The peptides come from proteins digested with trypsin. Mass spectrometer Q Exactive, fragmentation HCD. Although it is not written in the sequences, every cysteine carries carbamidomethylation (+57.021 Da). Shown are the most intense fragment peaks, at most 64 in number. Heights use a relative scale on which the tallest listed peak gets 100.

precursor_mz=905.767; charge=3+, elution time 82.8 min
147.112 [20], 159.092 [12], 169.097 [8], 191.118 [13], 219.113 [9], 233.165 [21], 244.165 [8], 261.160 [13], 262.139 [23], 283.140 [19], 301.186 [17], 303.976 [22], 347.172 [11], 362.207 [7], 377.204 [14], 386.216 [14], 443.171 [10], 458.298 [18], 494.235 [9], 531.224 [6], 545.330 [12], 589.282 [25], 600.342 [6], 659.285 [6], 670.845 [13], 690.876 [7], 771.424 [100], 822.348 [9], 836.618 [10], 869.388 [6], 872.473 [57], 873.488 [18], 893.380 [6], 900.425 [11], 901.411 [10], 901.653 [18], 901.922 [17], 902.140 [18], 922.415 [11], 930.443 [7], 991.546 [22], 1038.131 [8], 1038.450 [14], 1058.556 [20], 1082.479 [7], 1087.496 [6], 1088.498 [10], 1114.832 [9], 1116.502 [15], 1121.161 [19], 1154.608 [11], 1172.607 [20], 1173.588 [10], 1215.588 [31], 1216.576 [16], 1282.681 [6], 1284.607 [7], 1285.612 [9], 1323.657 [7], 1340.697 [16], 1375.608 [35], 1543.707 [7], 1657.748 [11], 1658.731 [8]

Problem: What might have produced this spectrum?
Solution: AFQFVEAHGEVCPANWTPESPTIK
Match probability: 99%

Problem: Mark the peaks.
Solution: 771.424: y7, 872.473: y8, 1375.608: b12, 1215.588: b11, 1058.556: y9, 147.112: y1, 1172.607: y10, 283.140: internal PAN, 458.298: y4, 1340.697: y12, 1116.502: b10, 386.216: y7++, 670.845: y12++, 191.118: a2, 545.330: y5, 159.092: immonium W, 1657.748: b15, 347.172: b3, 922.415: b16++, 443.171: internal CPAN, 494.235: b4, 219.113: b2, 169.097: internal PA, 1543.707: b14, 1323.657: y12-NH3, 930.443: b8

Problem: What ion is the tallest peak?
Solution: Ion: y7. m/z: 771.424. Corresponds to the last 7 residues (PESPTIK), charge 1+.

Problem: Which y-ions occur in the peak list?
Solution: y1, y4, y5, y7, y8, y9, y10 and y12.

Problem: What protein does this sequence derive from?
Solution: Thioredoxin-dependent peroxide reductase, mitochondrial (PRDX3, P35705), residues 219 to 242.